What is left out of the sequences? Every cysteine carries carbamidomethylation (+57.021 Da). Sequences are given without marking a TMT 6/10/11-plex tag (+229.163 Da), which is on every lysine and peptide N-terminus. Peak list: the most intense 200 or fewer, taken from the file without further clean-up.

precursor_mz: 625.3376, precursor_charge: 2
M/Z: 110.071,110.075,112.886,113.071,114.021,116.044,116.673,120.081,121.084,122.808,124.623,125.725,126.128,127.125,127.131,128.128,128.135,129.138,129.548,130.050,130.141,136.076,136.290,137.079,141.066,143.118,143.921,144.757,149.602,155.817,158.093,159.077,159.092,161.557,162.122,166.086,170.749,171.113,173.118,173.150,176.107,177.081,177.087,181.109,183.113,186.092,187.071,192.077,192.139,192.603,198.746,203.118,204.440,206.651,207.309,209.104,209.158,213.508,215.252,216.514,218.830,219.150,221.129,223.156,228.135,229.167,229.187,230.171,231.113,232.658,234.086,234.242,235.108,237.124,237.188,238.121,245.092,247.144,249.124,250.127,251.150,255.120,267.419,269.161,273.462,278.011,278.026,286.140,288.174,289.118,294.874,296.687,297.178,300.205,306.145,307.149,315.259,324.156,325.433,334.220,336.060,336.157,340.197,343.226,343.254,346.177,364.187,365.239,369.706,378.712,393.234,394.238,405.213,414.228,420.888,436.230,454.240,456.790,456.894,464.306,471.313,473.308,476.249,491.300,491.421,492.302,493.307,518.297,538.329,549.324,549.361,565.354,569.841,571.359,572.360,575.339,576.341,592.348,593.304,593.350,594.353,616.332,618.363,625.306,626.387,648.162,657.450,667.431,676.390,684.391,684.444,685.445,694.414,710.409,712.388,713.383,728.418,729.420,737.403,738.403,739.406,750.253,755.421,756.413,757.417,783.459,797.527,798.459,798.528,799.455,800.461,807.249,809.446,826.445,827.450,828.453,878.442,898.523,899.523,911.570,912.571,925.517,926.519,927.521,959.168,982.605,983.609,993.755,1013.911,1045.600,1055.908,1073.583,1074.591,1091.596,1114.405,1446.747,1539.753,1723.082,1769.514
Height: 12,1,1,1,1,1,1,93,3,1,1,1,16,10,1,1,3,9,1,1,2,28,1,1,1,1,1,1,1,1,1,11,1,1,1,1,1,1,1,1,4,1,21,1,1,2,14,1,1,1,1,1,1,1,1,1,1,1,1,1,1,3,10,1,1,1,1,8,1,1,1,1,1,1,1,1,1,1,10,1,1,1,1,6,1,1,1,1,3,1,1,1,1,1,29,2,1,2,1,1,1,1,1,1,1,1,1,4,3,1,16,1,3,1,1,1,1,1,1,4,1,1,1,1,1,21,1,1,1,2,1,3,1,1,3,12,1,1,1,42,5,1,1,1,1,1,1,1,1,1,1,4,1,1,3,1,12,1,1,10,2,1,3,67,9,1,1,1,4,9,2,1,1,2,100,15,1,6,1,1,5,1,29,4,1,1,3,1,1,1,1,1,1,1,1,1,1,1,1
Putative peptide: YVTYAVFTG
Reliability: confident, 99%
Elemental formula: C58[13C]4H89N10[15N]O16; Theoretical neutral mass: 1248.6593 Da; Explained intensity: 83%; Bonds covered: 7 of 8; Specificity: one end was not made by the enzyme; Residues the ladder does not order: T8-G9
Assignments:
| m/z | ion |
|---|---|
| 177.087 | y2 |
| 324.156 | y3 |
| 393.234 | b1 |
| 492.302 | b2 |
| 593.350 | b3 |
| 756.413 | b4 |
| 827.450 | b5 |
| 926.519 | b6 |
| 1073.583 | b7 |
| 159.077 | y2-H2O |
| 306.145 | y3-H2O |
| 405.213 | y4-H2O |
| 476.249 | y5-H2O |
| 575.339 | b3-H2O |
| 738.403 | b4-H2O |
| 809.446 | b5-H2O |
| 365.239 | a1 |
| 464.306 | a2 |
| 565.354 | a3 |
| 728.418 | a4 |
| 799.455 | a5 |
| 898.523 | a6 |
| 1045.600 | a7 |
| 616.332 | precursor-H2O(2+) |
| 143.118 | internal AV-CO |
| 171.113 | internal AV |
| 219.150 | internal VF-CO |
| 221.129 | internal FT-CO |
| 231.113 | internal FT-H2O |
| 235.108 | internal YA |
| 247.144 | internal VF |
| 249.124 | internal FT |
| 336.157 | internal TYA |
| 346.177 | internal VTY-H2O |
| 364.187 | internal VTY |
| 120.081 | imm. F |
| 136.076 | imm. Y |
| 230.171 | cleaved tag |
| 126.128 | tag reporter |
| 127.125 | tag reporter |
| 127.131 | tag reporter |
| 128.128 | tag reporter |
| 128.135 | tag reporter |
| 129.138 | tag reporter |
| 130.141 | tag reporter |
| 121.084 | imm. F 13C |
| 137.079 | imm. Y 13C |
| 250.127 | internal FT 13C |
| 307.149 | y3-H2O 13C |
| 394.238 | b1 13C |
| 493.307 | b2 13C |
| 576.341 | b3-H2O 13C |
| 594.353 | b3 13C |
| 729.420 | a4 13C |
| 739.406 | b4-H2O 13C |
| 757.417 | b4 13C |
| 800.461 | a5 13C |
| 828.453 | b5 13C |
| 899.523 | a6 13C |
| 927.521 | b6 13C |
| 1074.591 | b7 13C |

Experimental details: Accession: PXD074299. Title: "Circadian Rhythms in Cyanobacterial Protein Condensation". The biological material was derived from Synechococcus elongatus PCC 7942 = FACHB-805. Conditions of this sample: strain: PCC 7942; time: dusk; extract: insoluble pellet fraction. Proteolysis: trypsin. Note that the data were acquired on Orbitrap Fusion Lumos with HCD fragmentation.